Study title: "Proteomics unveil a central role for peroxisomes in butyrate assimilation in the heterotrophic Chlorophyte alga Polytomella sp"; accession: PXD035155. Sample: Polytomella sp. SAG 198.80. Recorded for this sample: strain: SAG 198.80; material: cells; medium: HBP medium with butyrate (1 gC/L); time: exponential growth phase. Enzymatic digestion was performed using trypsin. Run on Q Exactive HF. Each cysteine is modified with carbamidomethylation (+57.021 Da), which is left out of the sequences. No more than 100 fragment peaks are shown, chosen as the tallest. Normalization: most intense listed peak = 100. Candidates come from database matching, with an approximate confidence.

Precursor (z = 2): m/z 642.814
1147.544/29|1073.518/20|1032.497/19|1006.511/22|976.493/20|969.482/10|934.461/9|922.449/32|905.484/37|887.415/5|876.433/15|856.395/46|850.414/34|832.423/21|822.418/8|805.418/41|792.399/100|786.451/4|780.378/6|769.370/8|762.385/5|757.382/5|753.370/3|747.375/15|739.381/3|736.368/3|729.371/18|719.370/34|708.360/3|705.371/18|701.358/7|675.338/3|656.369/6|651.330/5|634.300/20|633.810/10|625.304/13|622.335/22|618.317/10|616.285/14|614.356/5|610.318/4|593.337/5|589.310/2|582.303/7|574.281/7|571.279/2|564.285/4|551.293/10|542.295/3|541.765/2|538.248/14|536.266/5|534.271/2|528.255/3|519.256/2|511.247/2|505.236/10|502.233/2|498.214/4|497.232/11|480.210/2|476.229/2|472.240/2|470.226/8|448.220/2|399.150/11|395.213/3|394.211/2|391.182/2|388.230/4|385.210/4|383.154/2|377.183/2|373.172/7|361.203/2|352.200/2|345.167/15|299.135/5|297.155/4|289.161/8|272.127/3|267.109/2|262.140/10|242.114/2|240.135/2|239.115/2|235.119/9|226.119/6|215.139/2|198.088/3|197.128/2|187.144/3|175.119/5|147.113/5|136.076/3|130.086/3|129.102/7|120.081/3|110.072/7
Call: HPQAAEIFEDK
Estimated confidence: 99%
Elemental formula: C57H85N15O19
Matched intensity: 30%
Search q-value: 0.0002
Source protein: Betaine lipid synthase (PPAR00522_LOCUS6314, A0A7S0URH5)
Location: 378-388
Measured neutral mass: 1283.613 Da
Matched peaks: 147.113 (y1), 262.140 (y2), 391.182 (y3), 538.248 (y4), 651.330 (y5), 780.378 (y6), 922.449 (y8), 1147.544 (y10), 574.281 (y10^2+), 235.119 (b2), 634.300 (b6), 747.375 (b7), 129.102 (y1-H2O), 130.086 (y1-NH3), 373.172 (y3-H2O), 1032.497 (y9-H2O), 345.167 (b3-H2O), 616.285 (b6-H2O), 729.371 (b7-H2O), 876.433 (b8-H2O), 633.810 (parent-H2O^2+), 297.155 (PQA internal), 385.210 (AAEI internal), 497.232 (PQAAE internal), 610.318 (PQAAEI internal), 110.072 (H immonium), 120.081 (F immonium)